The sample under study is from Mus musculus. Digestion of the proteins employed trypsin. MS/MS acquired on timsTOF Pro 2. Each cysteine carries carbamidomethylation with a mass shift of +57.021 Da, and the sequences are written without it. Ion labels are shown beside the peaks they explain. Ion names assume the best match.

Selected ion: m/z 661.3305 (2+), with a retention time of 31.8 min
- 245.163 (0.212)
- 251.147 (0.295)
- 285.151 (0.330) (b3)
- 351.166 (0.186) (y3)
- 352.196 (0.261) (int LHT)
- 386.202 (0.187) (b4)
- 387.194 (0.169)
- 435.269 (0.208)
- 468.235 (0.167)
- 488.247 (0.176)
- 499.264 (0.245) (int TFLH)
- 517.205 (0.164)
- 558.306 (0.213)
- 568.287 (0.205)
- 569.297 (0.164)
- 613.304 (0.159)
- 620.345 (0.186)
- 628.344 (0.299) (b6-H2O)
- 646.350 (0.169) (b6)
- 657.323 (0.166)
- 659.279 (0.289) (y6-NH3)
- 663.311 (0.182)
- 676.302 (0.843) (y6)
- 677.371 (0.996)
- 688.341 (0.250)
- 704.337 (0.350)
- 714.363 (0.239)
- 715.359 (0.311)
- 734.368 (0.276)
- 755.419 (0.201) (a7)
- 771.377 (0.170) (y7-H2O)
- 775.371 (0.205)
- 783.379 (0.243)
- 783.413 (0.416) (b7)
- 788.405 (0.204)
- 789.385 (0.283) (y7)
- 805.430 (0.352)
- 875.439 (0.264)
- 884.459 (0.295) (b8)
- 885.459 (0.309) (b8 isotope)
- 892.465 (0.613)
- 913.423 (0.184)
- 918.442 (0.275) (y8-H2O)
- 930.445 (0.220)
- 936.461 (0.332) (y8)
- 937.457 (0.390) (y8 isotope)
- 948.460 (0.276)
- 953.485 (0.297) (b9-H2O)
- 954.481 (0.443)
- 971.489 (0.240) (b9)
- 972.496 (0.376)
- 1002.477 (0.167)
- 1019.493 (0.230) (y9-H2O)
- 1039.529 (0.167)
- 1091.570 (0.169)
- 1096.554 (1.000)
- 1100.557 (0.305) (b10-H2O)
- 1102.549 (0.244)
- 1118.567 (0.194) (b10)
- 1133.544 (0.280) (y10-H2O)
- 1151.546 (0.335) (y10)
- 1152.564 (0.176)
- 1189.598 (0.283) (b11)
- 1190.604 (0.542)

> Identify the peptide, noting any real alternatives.
GLNTFLHTSFAN (0.99)

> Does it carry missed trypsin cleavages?
None.

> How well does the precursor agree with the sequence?
Taking 661.3304 as the calculated m/z, the error equals +0.1 ppm.